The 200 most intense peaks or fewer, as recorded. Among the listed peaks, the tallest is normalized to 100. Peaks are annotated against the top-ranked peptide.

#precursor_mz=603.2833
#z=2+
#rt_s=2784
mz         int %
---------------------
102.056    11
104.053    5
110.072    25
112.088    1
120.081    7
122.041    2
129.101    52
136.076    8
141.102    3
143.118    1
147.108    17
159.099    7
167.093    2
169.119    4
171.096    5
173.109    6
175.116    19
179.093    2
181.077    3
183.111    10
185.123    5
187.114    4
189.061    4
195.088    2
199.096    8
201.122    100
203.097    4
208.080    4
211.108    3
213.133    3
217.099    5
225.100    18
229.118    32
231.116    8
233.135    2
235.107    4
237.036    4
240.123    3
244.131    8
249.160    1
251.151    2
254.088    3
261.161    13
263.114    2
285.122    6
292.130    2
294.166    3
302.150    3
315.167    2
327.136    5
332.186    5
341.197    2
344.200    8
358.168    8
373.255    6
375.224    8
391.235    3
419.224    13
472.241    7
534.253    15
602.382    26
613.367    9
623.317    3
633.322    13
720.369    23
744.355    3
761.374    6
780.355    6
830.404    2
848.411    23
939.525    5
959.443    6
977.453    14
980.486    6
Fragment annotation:
419.22  y4
534.25  y5
633.32  y6
761.37  y7
848.41  y8
977.45  y9
229.12  b2
129.10  y1-H2O
244.13  y2-NH3
315.17  y3-NH3
744.36  y7-NH3
830.40  y8-H2O
959.44  y9-H2O
211.11  b2-H2O
201.12  a2
102.06  imm E
Possible peptides: {"DLESQVDSANK": 0.99}
Modifications: none; Calculated mass: 1204.5572 Da; Error: -4.2 ppm; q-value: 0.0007; Neutral mass: 1204.552 Da; Order not fixed by the main ion series: D1-L2, S8-K11

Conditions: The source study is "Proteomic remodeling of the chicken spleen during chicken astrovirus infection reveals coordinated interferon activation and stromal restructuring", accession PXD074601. The sample derives from Gallus gallus. Sample conditions: strain: specific-pathogen-free White Leghorn; material: spleen; time: 4 days post-infection. Digestion: trypsin. MS instrument: Q Exactive.